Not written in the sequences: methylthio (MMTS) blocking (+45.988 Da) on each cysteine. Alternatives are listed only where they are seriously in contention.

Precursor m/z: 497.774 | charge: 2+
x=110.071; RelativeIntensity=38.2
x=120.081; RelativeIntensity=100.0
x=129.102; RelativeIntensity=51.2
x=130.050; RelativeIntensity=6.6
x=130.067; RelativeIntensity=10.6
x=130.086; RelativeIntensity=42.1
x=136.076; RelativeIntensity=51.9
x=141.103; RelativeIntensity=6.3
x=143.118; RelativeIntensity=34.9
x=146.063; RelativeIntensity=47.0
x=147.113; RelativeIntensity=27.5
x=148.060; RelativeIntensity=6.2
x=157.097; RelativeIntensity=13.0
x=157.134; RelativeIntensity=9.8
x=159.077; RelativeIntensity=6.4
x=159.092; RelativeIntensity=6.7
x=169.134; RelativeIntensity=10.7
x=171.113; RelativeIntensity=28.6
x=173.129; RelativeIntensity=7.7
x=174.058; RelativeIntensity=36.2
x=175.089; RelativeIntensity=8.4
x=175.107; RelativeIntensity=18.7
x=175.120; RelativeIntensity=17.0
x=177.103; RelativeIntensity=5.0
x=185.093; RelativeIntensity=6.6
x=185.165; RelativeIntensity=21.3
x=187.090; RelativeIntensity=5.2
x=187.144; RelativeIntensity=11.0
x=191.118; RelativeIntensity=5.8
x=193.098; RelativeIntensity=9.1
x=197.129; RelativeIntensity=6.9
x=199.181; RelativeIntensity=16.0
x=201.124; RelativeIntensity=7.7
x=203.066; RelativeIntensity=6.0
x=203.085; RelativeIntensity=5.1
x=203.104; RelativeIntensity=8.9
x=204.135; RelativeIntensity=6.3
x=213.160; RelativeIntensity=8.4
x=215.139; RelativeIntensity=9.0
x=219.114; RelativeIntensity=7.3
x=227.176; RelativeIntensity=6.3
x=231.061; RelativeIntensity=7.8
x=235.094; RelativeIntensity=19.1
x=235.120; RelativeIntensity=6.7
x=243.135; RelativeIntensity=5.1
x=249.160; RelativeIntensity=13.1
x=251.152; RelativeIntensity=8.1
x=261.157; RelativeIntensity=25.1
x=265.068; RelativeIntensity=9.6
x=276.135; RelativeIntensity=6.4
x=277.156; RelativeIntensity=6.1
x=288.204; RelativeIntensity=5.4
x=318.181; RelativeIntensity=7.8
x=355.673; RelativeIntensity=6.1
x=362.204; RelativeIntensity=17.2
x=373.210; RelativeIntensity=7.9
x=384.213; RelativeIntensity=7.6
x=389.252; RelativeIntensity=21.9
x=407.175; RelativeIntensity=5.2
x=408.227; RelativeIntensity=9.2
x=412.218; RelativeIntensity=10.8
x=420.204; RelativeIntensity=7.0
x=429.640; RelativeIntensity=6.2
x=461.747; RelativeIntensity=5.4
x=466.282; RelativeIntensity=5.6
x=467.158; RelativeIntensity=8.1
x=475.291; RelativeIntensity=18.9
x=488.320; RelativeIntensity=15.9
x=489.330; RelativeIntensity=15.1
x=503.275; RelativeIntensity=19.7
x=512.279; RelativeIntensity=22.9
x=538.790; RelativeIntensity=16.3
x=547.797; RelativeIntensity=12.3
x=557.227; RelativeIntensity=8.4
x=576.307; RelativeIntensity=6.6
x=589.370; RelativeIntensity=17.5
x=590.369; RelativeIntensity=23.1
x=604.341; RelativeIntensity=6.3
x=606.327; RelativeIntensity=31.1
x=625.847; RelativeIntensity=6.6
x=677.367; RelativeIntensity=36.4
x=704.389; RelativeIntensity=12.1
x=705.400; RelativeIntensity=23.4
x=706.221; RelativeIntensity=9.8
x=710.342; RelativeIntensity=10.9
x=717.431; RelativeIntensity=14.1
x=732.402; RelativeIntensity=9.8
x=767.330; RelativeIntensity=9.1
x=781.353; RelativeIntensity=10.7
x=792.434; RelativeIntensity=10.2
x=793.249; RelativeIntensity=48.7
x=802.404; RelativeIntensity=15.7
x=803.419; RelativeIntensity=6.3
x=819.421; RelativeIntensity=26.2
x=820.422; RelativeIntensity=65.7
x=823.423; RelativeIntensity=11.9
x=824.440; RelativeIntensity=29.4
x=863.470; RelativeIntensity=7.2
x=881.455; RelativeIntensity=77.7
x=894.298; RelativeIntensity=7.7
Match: IGFAMLTNK (prob. 0.99)
Mods: none
Formula: C45H75N11O12S
Monoisotopic mass: 993.5317 Da
Share of listed intensity explained: 33%
Source protein: Vitamin K-dependent protein S (Pros1, P53813)
Location: 188-196
Protein's organism: Rattus norvegicus
Measured neutral mass: 993.533 Da
Residues whose order the peaks leave open: none
Annotated peaks: y1 at 147.11; y2 at 261.16; y3 at 362.20; y4 at 475.29; y5 at 606.33; y6 at 677.37; y7 at 824.44; y8 at 881.46; b2 at 171.11; b3 at 318.18; y1-H2O at 129.10; y1-NH3 at 130.09; a2 at 143.12; int GFA at 276.14; int GFAM at 407.18; immonium F at 120.08

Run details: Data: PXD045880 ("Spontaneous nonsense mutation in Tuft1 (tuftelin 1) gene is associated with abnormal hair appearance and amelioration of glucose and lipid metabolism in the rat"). Biological source: Rattus norvegicus. Sample details: strain: BXH6 recombinant inbred; material: liver; genotype: wild type. Digestion: trypsin. Mass spectrometer: Orbitrap Exploris 480. Fragmentation method: HCD.